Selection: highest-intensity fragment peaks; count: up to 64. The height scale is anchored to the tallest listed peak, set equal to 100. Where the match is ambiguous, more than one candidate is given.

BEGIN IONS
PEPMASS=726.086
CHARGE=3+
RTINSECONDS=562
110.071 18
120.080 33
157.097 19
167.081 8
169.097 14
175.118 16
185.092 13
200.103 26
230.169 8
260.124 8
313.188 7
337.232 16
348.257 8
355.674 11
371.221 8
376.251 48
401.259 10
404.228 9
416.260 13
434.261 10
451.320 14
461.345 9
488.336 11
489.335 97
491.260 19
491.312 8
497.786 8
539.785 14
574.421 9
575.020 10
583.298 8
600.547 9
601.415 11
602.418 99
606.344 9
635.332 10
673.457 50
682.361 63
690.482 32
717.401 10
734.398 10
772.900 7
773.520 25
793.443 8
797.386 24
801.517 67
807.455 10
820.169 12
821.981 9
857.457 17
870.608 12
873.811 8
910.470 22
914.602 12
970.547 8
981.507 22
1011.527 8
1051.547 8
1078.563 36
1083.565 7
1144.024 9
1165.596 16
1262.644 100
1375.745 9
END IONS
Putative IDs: {"[+304.2071]-ALIAQLPSPAIDHEQLR": 0.99}
Modifications: a TMTpro tag on the N-terminus
Bond coverage: 14 of 16
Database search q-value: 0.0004
Measured neutral mass: 2175.236 Da
Ions assigned:
- y11, 1262.644
- b3, 602.418
- b2, 489.335
- b5, 801.517
- y5, 682.361
- b4, 673.457
- b1, 376.251
- y9, 1078.563
- internal-AQ, 200.103
- a5, 773.520
- y6, 797.386
- y8, 981.507
- y7, 910.470
- internal-PS-CO, 157.097
- y8²⁺, 491.260
- immonium H, 110.071
- y1, 175.118
- y10, 1165.596
- internal-PA, 169.097
- y9²⁺, 539.785
- internal-PS, 185.092
- y3, 416.260
- b6, 914.602
- y12, 1375.745
- a3, 574.421
- a2, 461.345
- a1, 348.257
- y10²⁺, 583.298
- internal-PS-H2O, 167.081
- internal-IAQ, 313.188

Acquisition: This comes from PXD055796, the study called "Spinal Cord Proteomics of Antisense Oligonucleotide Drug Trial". Origin (species): Homo sapiens. Recorded for this sample: run type: fraction series; material: spinal cord tissue; extract: high-pH reversed-phase peptide fraction; fraction: 05. The protease here was trypsin. Instrument: Orbitrap Astral, HCD.